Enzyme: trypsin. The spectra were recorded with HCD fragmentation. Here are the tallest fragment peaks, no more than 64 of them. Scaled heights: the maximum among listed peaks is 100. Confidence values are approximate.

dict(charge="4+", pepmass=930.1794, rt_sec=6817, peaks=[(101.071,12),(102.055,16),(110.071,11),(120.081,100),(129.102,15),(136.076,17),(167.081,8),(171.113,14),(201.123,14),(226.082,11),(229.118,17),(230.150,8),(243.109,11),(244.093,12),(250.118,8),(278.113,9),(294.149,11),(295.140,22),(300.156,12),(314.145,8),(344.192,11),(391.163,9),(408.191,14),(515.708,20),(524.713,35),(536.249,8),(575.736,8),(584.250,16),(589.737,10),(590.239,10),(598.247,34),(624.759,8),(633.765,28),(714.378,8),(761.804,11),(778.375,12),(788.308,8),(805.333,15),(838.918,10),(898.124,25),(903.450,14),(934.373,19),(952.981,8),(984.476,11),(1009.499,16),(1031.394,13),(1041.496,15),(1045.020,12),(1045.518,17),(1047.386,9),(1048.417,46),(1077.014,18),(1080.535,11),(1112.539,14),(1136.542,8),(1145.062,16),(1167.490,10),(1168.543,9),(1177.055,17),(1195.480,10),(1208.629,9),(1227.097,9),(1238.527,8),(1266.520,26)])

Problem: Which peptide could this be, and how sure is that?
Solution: QMREMEENFAVEAANYQDTIGRLQDEIQNM[Oxidation]K (secure)

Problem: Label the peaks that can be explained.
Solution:
  294.15 y2+
  408.19 y3+
  536.25 y4+
  778.38 y6+
  838.92 y14++
  984.48 y16++
  1041.50 y17++
  1077.01 y18++
  1112.54 y19++
  1177.06 y20++
  805.33 b6+
  934.37 b7+
  1048.42 b8+
  524.71 b8++
  1195.48 b9+
  598.25 b9++
  1266.52 b10+
  633.77 b10++
  129.10 y1-H2O+
  230.15 y2-CH4SO+
  344.19 y3-CH4SO+
  391.16 y3-NH3+
  714.38 y6-CH4SO+
  1009.50 y17-CH4SO++
  1045.02 y18-CH4SO++
  1080.54 y19-CH4SO++
  1145.06 y20-CH4SO++
  1168.54 y20-NH3++
  788.31 b6-NH3+
  1031.39 b8-NH3+
  515.71 b8-H2O++
  589.74 b9-NH3++
  624.76 b10-H2O++
  101.07 a1+
  1167.49 a9+
  1238.53 a10+
  171.11 int(AV)
  201.12 int(VE-CO)
  226.08 int(EN-H2O)
  229.12 int(VE)
  243.11 int(QN)
  244.09 int(EN)
  250.12 int(NY-CO)
  278.11 int(NY)
  300.16 int(AVE)
  102.06 immonium E
  120.08 immonium F
  136.08 immonium Y
  590.24 b9-NH3++ isotope
  1045.52 y18-CH4SO++ isotope

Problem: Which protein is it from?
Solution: Vimentin (VIM, P08670), residues 343 to 373.

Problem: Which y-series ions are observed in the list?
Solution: y2, y3, y4, y6, y14, y16, y17, y18, y19 and y20.

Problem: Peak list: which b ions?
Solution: b6, b7, b8, b9 and b10.